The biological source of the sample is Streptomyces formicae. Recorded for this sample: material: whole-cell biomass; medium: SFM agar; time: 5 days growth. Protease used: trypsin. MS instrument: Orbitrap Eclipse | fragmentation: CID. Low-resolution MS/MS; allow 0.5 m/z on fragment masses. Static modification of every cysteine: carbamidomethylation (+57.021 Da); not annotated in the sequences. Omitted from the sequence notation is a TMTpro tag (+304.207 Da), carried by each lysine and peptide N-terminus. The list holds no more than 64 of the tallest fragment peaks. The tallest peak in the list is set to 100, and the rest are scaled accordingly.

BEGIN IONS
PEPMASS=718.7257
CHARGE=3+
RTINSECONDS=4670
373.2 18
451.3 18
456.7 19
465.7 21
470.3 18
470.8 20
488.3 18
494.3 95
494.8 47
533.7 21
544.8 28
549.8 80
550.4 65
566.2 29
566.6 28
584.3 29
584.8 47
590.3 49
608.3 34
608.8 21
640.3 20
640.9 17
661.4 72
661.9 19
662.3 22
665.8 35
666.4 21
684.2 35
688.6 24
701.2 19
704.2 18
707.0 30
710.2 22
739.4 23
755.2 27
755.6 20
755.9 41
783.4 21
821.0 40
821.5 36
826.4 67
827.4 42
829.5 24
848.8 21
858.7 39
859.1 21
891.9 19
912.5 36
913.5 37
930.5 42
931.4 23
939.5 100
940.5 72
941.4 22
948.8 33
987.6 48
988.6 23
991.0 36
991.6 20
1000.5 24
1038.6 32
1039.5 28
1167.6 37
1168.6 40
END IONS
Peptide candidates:
* AVDAPATWVLSNHDVVR, 99%
Modifications: only the fixed ones
Molecular formula: C90[13C]7H153N25[15N]2O28
Monoisotopic mass: 2153.1554 Da
Precursor mass error: -0.1 ppm
Matched intensity: 36%
Bond coverage: 10 of 16
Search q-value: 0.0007
Organism: Streptomyces formicae
Peptide ends: one end was not made by the enzyme
Ion assignments: 373.2 y3, 470.3 y8^2 or y4-18, 488.3 y4, 549.8 b8-18^2, 590.3 b3, 608.3 b9^2, 661.4 b4, 739.4 y6, 826.4 y7, 827.4 y7 13C, 829.5 b6, 891.9 b14^2, 912.5 b7-18, 930.5 b7, 931.4 b7 13C, 939.5 y8, 940.5 y8 13C, 1038.6 y9